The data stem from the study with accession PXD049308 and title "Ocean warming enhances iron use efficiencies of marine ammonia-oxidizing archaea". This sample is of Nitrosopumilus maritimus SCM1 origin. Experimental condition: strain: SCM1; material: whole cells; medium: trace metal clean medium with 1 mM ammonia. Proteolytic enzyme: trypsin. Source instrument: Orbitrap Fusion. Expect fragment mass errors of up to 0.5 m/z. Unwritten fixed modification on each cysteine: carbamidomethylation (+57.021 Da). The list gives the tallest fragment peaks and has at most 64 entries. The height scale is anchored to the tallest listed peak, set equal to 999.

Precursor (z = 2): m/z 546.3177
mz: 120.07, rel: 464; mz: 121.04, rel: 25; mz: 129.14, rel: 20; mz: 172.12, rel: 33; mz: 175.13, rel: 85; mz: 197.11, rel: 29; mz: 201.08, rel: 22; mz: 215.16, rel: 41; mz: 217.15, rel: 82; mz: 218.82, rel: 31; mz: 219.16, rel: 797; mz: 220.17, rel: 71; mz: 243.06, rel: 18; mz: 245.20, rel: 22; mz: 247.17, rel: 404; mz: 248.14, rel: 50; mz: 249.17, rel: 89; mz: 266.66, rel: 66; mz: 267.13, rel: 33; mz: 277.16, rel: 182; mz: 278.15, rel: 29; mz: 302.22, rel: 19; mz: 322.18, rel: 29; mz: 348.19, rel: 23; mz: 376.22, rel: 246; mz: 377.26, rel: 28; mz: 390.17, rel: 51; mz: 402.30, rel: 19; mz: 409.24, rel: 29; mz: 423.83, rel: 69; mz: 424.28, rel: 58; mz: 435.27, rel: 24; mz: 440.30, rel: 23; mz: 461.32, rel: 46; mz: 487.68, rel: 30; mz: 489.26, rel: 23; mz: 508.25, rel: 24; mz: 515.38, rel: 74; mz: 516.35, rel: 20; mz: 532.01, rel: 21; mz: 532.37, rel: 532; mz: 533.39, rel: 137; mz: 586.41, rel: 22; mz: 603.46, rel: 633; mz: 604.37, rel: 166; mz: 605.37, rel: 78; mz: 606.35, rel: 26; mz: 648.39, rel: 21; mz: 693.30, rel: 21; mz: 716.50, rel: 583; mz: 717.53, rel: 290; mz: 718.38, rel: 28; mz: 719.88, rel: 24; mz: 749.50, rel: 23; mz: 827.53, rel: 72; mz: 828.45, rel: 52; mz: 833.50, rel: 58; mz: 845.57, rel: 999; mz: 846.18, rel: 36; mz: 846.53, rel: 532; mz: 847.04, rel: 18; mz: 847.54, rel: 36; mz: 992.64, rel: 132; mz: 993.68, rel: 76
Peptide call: VFEIAPIFR [99%]
Calculated mass: 1090.6175 Da
Mass error: +3.0 ppm
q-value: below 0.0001
Peak annotations: y1 = 175.13; y2 = 322.18; y3 = 435.27; y4 = 532.37; y5 = 603.46; y6 = 716.50; y7 = 845.57; y8 = 992.64; b2 = 247.17; b3 = 376.22; b4 = 489.26; y4-NH3 = 515.38; y5-NH3 = 586.41; y7-H2O = 827.53; a2 = 219.16; a3 = 348.19; a4 = 461.32; immonium F = 120.07; b3 isotope = 377.26; y4-NH3 isotope = 516.35; y4 isotope = 533.39; y5 isotope = 604.37; y6 isotope = 717.53; y8 isotope = 993.68